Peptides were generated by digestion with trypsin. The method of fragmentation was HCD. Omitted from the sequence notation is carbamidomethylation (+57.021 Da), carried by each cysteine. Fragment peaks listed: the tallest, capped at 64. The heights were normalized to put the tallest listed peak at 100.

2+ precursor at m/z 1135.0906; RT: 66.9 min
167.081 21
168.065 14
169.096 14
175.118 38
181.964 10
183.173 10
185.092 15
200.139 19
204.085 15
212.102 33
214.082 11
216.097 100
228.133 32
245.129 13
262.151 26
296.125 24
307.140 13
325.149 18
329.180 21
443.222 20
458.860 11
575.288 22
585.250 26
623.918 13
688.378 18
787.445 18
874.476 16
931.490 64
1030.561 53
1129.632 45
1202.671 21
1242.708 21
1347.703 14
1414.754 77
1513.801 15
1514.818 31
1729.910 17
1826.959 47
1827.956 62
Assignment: TNLNPSEVGDIVVGSVLGAGSQR, 99%
Elemental formula: C95H161N29O35
Calculated monoisotopic mass: 2268.1710 Da
Precursor mass error: -1.9 ppm
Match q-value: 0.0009
Order not fixed by the main ion series: T1-N2, S6-V8, G9-D10, G18-Q22
Fragment annotation: 216.10 b2, 1414.75 y15, 931.49 y10, 1827.96 y19 iso1, 1030.56 y11, 1826.96 y19, 1129.63 y12, 175.12 y1, 212.10 internal NP, 228.13 internal NL, 585.25 internal PSEVGD, 575.29 y6, 167.08 internal PS-H2O, 329.18 b3, 1242.71 y13, 443.22 b4, 200.14 internal NL-CO, 688.38 y7, 787.45 y8, 1729.91 y18, 874.48 y9, 185.09 internal PS